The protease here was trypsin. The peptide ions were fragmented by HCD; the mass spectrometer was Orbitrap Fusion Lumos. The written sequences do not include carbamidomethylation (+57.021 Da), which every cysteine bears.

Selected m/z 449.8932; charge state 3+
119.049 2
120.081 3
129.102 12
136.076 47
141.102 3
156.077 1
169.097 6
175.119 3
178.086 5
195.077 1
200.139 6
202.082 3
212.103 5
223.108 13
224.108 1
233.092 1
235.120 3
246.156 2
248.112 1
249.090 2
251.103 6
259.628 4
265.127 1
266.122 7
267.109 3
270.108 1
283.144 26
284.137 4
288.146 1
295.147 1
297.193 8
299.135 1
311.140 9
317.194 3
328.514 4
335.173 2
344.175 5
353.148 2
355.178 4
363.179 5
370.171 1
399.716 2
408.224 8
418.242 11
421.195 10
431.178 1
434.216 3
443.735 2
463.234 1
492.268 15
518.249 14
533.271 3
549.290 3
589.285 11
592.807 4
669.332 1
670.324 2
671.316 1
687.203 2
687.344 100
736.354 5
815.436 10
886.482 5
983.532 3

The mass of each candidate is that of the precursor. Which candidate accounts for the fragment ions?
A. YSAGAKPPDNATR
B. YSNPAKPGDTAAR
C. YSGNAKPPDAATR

YSNPAKPGDTAAR, candidate B.

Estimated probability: 0.99
Labelled peaks: imm Y (136.076) | int PA-CO (141.102) | int PA (169.097) | y1 (175.119) | int AK (200.139) | int SN (202.082) | int NP (212.103) | a2 (223.108) | b2-H2O (233.092) | y2 (246.156) | b2 (251.103) | int PGD (270.108) | int PAK (297.193) | int SNP (299.135) | y3 (317.194) | y10^3 (328.514) | y7-H2O^2 (335.173) | y7^2 (344.175) | int SNPA (370.171) | y8^2 (408.224) | y4 (418.242) | y10^2 (492.268) | y5 (533.271) | y11^2 (549.290) | y12^2 (592.807) | y7-H2O (669.332) | y7 (687.344) | y8 (815.436) | y9 (886.482) | y10 (983.532)